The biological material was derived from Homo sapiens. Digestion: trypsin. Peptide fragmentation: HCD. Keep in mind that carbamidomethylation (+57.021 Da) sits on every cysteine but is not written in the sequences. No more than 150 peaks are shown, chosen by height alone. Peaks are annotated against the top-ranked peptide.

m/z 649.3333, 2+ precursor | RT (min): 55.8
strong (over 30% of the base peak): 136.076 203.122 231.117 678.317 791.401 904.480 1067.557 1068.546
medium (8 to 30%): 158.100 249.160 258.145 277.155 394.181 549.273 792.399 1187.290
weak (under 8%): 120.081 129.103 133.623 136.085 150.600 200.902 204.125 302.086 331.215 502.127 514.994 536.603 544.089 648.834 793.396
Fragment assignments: y4 (549.273); y5 (678.317); y6 (791.401); y7 (904.480); y8 (1067.557); b2 (231.117); b3 (394.181); y1-H2O (129.103); y2-H2O (258.145); a2 (203.122); int. YL-CO (249.160); int. YL (277.155); immonium Y (136.076); a2 iso1 (204.125); y6 iso1 (792.399); y6 iso2 (793.396)
Candidate peptides: {"MVYLLECLQ(+0.98)K": "99%"}
Elemental formula: C58H96N12O17S2; Intensity explained: 79%; Bonds covered: 5 of 9; Precursor neutral mass: 1296.652 Da; Stretches of unproven order: M1-V2, C7-K10